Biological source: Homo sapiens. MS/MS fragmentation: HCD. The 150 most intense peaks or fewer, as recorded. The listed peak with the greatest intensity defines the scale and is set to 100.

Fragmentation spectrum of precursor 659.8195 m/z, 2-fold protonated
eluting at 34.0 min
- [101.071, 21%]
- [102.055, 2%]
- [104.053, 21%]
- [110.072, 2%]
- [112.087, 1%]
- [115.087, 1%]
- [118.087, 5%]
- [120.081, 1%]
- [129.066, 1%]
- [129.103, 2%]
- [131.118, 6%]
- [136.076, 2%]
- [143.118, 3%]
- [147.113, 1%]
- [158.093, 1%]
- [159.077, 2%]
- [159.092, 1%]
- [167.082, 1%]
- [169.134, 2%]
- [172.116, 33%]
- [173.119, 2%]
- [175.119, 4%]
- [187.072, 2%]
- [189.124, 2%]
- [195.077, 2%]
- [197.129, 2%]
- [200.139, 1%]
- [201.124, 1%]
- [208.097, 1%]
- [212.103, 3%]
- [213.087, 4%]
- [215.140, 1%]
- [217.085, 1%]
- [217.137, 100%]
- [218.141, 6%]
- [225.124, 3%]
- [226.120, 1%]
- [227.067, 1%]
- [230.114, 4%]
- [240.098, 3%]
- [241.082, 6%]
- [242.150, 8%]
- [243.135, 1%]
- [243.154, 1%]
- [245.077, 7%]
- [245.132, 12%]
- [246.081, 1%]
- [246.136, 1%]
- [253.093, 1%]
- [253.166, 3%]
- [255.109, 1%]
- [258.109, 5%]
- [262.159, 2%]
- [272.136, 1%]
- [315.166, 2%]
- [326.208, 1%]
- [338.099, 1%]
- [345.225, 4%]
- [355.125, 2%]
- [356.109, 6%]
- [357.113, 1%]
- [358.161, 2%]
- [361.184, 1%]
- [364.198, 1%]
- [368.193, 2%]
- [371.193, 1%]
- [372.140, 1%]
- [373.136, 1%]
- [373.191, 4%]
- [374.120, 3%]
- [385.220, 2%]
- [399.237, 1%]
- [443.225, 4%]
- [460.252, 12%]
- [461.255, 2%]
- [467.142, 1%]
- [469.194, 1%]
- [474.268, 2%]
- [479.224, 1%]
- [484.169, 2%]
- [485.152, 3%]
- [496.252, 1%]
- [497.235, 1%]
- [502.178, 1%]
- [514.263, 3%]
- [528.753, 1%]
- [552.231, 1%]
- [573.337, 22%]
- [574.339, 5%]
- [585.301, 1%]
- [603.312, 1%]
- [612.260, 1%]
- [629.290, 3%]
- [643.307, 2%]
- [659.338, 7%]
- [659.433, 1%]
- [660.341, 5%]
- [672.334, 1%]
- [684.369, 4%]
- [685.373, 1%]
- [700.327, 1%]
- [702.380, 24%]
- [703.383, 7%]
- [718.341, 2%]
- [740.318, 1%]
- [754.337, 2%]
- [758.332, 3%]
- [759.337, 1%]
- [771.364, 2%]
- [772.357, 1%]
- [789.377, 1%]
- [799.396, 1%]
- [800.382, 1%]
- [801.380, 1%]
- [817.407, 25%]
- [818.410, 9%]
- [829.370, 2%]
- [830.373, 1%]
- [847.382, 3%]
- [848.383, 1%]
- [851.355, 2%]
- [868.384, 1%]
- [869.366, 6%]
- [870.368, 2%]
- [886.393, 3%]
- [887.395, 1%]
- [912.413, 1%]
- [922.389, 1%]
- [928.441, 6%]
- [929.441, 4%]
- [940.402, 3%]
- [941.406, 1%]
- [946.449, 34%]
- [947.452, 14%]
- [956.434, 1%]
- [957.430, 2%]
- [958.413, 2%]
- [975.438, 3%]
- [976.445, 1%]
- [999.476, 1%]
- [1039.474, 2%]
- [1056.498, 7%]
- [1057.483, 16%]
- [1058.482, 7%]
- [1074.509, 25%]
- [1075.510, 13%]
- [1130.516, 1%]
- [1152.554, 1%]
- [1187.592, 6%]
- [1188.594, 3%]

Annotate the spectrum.
118.087 -> y1 +V, 189.124 -> y2 +A, 460.252 -> y4 +RD, 573.337 -> y5 +L, 702.380 -> y6 +E, 817.407 -> y7 +D, 946.449 -> y8 +E, 1074.509 -> y9 +Q, 1187.592 -> y10 +L, 245.132 -> b2 +ML, 373.191 -> b3 +Q, 1130.516 -> b9, 443.225 -> y4-17, 684.369 -> y6-18, 799.396 -> y7-18, 800.382 -> y7-17, 928.441 -> y8-18, 1056.498 -> y9-18, 1057.483 -> y9-17, 528.753 -> y9-18(2+), 585.301 -> y10-18(2+), 217.137 -> a2, 159.077 -> internal DA-28, 187.072 -> internal DA, 215.140 -> internal EL-28, 225.124 -> internal EL-18, 227.067 -> internal ED-18, 230.114 -> internal QE-28, 240.098 -> internal QE-18, 242.150 -> internal LQ, 243.135 -> internal EL, 245.077 -> internal ED, 258.109 -> internal QE, 272.136 -> internal RD, 355.125 -> internal QED-18, 356.109 -> internal EDE-18, 358.161 -> internal DEL, 371.193 -> internal LQE, 373.136 -> internal QED, 374.120 -> internal EDE, 385.220 -> internal LRD, 399.237 -> internal ELR, 502.178 -> internal QEDE, 514.263 -> internal DELR, 101.071 -> imm Q, 102.055 -> imm E, 104.053 -> imm M, 112.087 -> imm R-17, 218.141 -> a2 isotope, 243.154 -> internal LQ isotope, 246.081 -> internal ED isotope, 246.136 -> b2 isotope, 357.113 -> internal EDE-18 isotope, 461.255 -> y4 isotope, 574.339 -> y5 isotope, 685.373 -> y6-18 isotope, 703.383 -> y6 isotope, 818.410 -> y7 isotope, 929.441 -> y8-18 isotope, 947.452 -> y8 isotope, 1058.482 -> y9-17 isotope, 1075.510 -> y9 isotope, 1188.594 -> y10 isotope

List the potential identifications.
MLQEDELRDAV
Est. probability: 99%

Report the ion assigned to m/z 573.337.
That's y5 at m/z 573.337, in other words the last 5 residues (LRDAV), charge 1+.

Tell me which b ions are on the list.
b2, b3 and b9.

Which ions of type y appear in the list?
y1, y2, y4, y5, y6, y7, y8, y9 and y10.

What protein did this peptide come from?
ADP-ribosylation factor 5 (ARF5, P84085), residues 110 to 120.